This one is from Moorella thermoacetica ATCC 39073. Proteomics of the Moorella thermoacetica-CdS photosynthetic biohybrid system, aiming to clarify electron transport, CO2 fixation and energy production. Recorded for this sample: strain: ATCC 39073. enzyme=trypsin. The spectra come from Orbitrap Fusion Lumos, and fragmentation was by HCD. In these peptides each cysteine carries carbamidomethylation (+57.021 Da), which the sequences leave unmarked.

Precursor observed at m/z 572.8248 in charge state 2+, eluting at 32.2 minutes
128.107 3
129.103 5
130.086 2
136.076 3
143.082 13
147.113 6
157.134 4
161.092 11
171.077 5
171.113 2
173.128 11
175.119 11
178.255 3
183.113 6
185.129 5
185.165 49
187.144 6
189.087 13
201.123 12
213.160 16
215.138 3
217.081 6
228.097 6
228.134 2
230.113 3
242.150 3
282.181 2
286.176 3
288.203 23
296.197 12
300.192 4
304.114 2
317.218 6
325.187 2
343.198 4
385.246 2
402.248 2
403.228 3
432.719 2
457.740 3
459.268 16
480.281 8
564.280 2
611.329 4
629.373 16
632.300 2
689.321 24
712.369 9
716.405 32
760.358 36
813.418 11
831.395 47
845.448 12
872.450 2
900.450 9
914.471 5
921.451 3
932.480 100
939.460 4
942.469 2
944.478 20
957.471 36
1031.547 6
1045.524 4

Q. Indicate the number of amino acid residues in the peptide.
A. The peptide has 12 residues.

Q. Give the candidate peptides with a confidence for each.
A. LVSESGIGAGVR (confidence 0.90)

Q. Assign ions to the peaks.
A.
* 175.119 = y1
* 402.248 = y4
* 459.268 = y5
* 629.373 = y7
* 716.405 = y8
* 845.448 = y9
* 932.480 = y10
* 1031.547 = y11
* 213.160 = b2
* 300.192 = b3
* 914.471 = y10-H2O
* 457.740 = y10-H2O(2+)
* 282.181 = b3-H2O
* 185.165 = a2
* 228.134 = int(GIG)
* 242.150 = int(IGA)
* 304.114 = int(SES)

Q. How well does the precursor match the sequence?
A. The expected m/z is 572.8197, making the error +9.0 ppm.

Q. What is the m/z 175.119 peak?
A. m/z: 175.119 | Ion: y1 | Description: the last residue (R), charge 1+